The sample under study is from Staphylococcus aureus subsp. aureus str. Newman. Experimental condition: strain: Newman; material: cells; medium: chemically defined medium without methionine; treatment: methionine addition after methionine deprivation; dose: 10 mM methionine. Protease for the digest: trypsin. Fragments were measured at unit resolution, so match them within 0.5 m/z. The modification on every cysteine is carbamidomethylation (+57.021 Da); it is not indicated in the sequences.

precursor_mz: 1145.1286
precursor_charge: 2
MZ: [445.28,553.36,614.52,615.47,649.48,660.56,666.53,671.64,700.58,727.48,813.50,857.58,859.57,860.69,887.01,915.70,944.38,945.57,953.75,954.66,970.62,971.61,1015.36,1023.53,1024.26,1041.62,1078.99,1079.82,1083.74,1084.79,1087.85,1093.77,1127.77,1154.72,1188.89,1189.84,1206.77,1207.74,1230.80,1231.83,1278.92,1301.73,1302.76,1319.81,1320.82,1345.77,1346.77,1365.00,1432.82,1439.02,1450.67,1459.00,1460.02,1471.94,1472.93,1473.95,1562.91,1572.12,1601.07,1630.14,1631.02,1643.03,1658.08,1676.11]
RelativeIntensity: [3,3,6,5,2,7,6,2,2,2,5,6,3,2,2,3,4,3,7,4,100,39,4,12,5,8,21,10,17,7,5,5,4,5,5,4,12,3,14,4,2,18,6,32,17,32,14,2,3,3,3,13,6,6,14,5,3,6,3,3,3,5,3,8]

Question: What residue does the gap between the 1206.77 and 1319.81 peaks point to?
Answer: The match is leucine or isoleucine (L/I): gap 113.04, residue mass 113.08.

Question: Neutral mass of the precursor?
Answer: The calculation (m/z − 1.00728) × 2 returns 2288.243 Da.

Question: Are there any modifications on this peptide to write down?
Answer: Modifications to report: none.

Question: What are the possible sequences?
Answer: LFSIGEALIDFIPNVTNANLK (confidence 0.99)

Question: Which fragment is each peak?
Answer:
445.28  y4+
660.56  y6+ +TN
970.62  y9+ +PNV
1083.74  y10+ +I
1230.80  y11+ +F
1345.77  y12+ +D
1459.00  y13+ +I
1572.12  y14+ +L
1643.03  y15+ +A
1015.36  y19++
1206.77  b11+
1319.81  b12+ +I
1630.14  b15+ +PNV
700.58  b7-H2O+
813.50  b8-H2O+
1041.62  b10-H2O+
1188.89  b11-H2O+
1301.73  b12-H2O+
971.61  y9+ iso1
1084.79  y10+ iso1
1189.84  b11-H2O+ iso1
1207.74  b11+ iso1
1231.83  y11+ iso1
1302.76  b12-H2O+ iso1
1320.82  b12+ iso1
1346.77  y12+ iso1
1460.02  y13+ iso1
1631.02  b15+ iso1

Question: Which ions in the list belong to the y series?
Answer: y4, y6, y9, y10, y11, y12, y13, y14, y15 and y19.

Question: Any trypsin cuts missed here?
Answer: No site was missed.